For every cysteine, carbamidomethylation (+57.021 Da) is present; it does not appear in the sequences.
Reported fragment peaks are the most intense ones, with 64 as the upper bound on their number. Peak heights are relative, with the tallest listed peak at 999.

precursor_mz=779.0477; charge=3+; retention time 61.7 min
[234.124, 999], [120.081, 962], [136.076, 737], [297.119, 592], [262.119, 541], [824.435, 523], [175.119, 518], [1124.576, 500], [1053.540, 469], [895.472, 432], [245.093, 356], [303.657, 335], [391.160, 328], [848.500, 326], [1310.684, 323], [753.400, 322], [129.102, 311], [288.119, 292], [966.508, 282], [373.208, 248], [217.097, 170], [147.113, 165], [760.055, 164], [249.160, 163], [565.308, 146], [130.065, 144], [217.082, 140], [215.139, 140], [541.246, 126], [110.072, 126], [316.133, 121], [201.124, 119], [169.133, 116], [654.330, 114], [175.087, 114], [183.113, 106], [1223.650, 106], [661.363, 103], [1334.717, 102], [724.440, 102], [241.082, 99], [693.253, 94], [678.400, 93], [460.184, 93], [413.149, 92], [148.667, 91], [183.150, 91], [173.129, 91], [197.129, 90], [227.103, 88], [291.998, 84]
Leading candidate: NFESLSEAFSVASAAAVLS[+27.9949]HNR
Assignment confidence: 0.85
PTMs: formylation on S19 | Elemental formula: C101H155N29O35 | Theoretical neutral mass: 2334.1240 Da | Precursor error: -1.2 ppm | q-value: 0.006 | From protein: Dolichyl-diphosphooligosaccharide--protein glycosyltransferase subunit 2 (RPN2, P04844) | Protein positions: 245-266 | Taxon: Homo sapiens | Order not fixed by the main ion series: N1-F2, S4-F9, S19-N21
Fragment annotation:
mz,ion
234.12,a2
120.08,immonium F
262.12,b2
824.44,y7
175.12,y1
1124.58,y11
1053.54,y10
895.47,y8
245.09,b2-NH3
391.16,b3
1310.68,y13
753.40,y6
288.12,int. SEA
966.51,y9
217.08,int. ES
541.25,y4
110.07,immonium H
201.12,int. SL
654.33,y5
183.11,int. SL-H2O
1223.65,y12
460.18,b4-H2O
173.13,int. SL-CO

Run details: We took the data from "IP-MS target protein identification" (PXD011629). Recorded for this sample: material: SDS-PAGE gel band of immunoprecipitate; treatment: immunoprecipitation with monoclonal antibody; extract: antibody pull-down, in-gel digest. Enzyme used for proteolysis: trypsin. Which fragmentation method? HCD.